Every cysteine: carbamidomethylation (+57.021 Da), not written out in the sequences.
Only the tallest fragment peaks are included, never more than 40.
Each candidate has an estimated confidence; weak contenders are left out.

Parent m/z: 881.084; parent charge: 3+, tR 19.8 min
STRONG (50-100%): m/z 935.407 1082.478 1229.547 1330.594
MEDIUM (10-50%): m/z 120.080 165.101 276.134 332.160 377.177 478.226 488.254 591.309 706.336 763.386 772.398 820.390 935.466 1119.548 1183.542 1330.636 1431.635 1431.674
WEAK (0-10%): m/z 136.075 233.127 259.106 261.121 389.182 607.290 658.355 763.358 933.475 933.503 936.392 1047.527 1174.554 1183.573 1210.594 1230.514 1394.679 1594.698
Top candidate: FQPYAGVGINYTTFFDNDLTSDR
Chance of being right: 99%
Modifications: none
Formula: C120H169N29O39
Theoretical neutral mass: 2640.2132 Da
Neutral mass: 2640.230 Da
Assignments:
1082.48  y9
935.41  y8
1229.55  y10
1330.59  y11
820.39  b8
276.13  b2
120.08  imm F
591.31  y5
1431.64  y12
478.23  y4
763.39  b7
1183.54  y21++
377.18  y3
706.34  y6
332.16  int. PYA
488.25  int. PYAGV
259.11  b2-NH3
233.13  int. PY-CO
1210.59  b11
607.29  b5
389.18  int. QPY
933.48  b9
261.12  int. PY
1594.70  y13
136.08  imm Y
1174.55  y21-H2O++
1047.53  b10
1394.68  b13-H2O

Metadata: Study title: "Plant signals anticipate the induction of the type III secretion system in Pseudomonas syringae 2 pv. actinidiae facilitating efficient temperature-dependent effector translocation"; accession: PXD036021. Organism: Pseudomonas syringae. Proteolysis: trypsin. The data come from TripleTOF 5600.